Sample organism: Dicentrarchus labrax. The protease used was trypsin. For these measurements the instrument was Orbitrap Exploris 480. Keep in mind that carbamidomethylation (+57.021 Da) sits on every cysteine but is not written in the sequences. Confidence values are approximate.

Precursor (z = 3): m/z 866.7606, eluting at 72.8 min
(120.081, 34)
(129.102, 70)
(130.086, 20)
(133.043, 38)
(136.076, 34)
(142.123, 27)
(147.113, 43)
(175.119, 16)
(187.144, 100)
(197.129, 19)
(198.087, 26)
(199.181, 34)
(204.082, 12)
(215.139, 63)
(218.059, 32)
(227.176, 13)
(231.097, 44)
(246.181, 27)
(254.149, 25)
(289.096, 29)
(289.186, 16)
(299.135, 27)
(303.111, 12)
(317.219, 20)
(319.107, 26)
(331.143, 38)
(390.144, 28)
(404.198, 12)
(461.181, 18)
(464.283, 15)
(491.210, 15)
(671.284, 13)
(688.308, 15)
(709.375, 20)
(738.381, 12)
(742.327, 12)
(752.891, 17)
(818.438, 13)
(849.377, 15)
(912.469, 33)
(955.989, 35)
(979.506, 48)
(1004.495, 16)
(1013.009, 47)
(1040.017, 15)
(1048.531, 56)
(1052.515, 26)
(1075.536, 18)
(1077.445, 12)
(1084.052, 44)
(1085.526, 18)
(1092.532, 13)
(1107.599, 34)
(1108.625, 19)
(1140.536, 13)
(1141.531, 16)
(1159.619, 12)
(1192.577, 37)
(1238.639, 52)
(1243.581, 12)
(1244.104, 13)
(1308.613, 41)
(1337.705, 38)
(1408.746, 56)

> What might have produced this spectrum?
ITGCAANSGMNIAVMKNGVNMFAVK [very strong]

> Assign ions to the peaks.
m/z 120.081: Imm-F
m/z 129.102: y1-H2O
m/z 130.086: y1-NH3
m/z 133.043: Imm-C(cam)
m/z 147.113: y1
m/z 187.144: a2
m/z 197.129: b2-H2O
m/z 215.139: b2
m/z 218.059: int GC
m/z 246.181: y2
m/z 254.149: b3-H2O
m/z 289.096: int GCA
m/z 303.111: int CAA
m/z 317.219: y3
m/z 319.107: int TGC
m/z 390.144: int TGCA
m/z 464.283: y4
m/z 671.284: b7-NH3
m/z 688.308: b7
m/z 709.375: y6
m/z 818.438: y15²⁺
m/z 912.469: y17²⁺
m/z 955.989: y18²⁺
m/z 979.506: y9
m/z 1004.495: y19-NH3²⁺
m/z 1013.009: y19²⁺
m/z 1040.017: y20-NH3²⁺
m/z 1048.531: y20²⁺
m/z 1075.536: y21-NH3²⁺
m/z 1077.445: b11
m/z 1084.052: y21²⁺
m/z 1107.599: y10
m/z 1141.531: b22²⁺
m/z 1192.577: y23²⁺
m/z 1238.639: y11
m/z 1337.705: y12
m/z 1408.746: y13

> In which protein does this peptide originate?
C1q domain-containing protein (LOC127368403, A0A8C4E9R9), residues 108 to 132.